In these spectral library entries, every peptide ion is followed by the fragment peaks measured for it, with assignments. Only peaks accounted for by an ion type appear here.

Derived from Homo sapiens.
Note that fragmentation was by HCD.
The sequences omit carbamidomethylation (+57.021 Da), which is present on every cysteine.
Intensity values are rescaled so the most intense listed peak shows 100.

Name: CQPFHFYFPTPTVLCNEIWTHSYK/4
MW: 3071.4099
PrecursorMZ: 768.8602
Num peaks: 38
110.07 17 Imm-H
120.08 44 Imm-F
129.10 19 y1-H2O
130.09 12 y1-NH3
133.04 25 a1
136.08 24 Imm-Y
147.11 22 y1
159.09 13 Imm-W
173.13 100 internal TV-CO
199.11 18 y3^2
201.12 40 internal TV
272.07 5 b2-NH3
275.08 7 internal CN
280.16 9 internal PTV-H2O
289.10 21 b2
298.17 9 internal PTV
335.64 6 b5^2
382.19 5 internal PFH
397.21 13 y3
409.18 7 b6^2
411.26 5 internal PTVL
490.71 7 b7^2
529.26 6 internal PFHF
534.27 8 y4
635.32 14 y5
670.27 9 b5
692.31 6 internal PFHFY
817.35 8 b6
821.39 23 y6
874.43 19 y14^2
934.48 11 y7
973.48 5 y16^2
980.40 10 b7
1063.52 6 y8
1127.47 12 b8
1177.57 8 y9
1337.60 10 y10
1450.68 11 y11
Certainty: 0.99

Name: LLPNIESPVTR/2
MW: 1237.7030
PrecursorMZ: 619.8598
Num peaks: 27
175.12 4 y1
184.11 7 internal PN-CO
199.18 23 a2
200.14 3 internal NI-CO
212.10 59 internal PN
227.18 8 b2
228.14 2 internal NI
259.14 1 y2-NH3
276.17 2 y2
280.17 7 y5^2
325.19 19 internal LPN
357.18 1 internal NIE
438.27 2 b4
454.23 8 internal PNIE
472.29 23 y4
497.77 4 y9-H2O^2
498.27 11 y9-NH3^2
506.78 100 y9^2
559.32 50 y5
563.32 4 y10^2
670.36 5 y6-H2O
688.37 63 y6
801.45 48 y7
898.47 4 y8-NH3
915.50 35 y8
995.52 2 y9-NH3
1012.55 51 y9
Certainty: 0.99

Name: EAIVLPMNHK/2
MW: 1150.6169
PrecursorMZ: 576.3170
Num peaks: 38
110.07 2 Imm-H
129.10 2 y1-H2O
147.11 2 y1
157.14 2 internal AI-CO
173.09 14 a2
183.08 9 b2-H2O
185.13 3 internal AI
185.17 12 internal IV-CO
201.09 45 b2
213.16 14 internal IV
224.12 2 internal NH-CO
252.11 4 internal NH
266.16 5 y2-H2O
284.17 10 y2
284.20 3 internal AIV
286.18 3 a3
296.16 16 b3-H2O
313.66 6 y5^2
314.17 35 b3
343.15 5 internal PMN
370.20 4 y6^2
380.21 1 y3-H2O
381.19 4 y3-NH3
385.25 5 a4
395.23 13 b4-H2O
398.22 9 y3
413.24 14 b4
456.23 1 internal LPMN
480.21 9 internal PMNH
512.23 2 y4-NH3
529.26 4 y4
609.29 15 y5-NH3
626.31 100 y5
722.37 7 y6-NH3
739.40 42 y6
821.45 3 y7-NH3
838.47 33 y7
951.55 7 y8
Certainty: 0.99